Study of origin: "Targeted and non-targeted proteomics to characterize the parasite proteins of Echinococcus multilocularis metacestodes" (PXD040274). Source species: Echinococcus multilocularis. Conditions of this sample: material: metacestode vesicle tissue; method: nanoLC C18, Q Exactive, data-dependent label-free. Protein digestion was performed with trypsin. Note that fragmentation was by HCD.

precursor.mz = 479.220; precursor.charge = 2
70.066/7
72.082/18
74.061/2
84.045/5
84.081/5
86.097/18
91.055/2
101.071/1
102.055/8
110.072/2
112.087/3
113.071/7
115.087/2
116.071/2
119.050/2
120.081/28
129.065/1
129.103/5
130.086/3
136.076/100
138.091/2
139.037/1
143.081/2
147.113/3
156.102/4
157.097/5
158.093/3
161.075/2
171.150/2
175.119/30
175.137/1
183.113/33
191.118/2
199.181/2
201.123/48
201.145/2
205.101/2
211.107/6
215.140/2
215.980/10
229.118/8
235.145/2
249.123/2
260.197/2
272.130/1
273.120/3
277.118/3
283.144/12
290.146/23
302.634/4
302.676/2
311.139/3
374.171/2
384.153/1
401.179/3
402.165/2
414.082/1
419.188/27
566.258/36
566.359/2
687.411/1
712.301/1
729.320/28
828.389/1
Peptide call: EVYEDFR - about even, 55% or EVYEFDR - less likely, 35%
These differ by one swap of neighbours.
Observed mass: 956.425 Da
Annotated peaks for the leading candidate:
72.08 immonium V
84.05 immonium E-H2O
102.06 a1
112.09 immonium R-NH3
120.08 immonium F
136.08 immonium Y
158.09 y1-NH3
175.12 y1
201.12 a2
211.11 b2-H2O
229.12 b2
374.17 b3-H2O
566.26 y4
729.32 y5
828.39 y6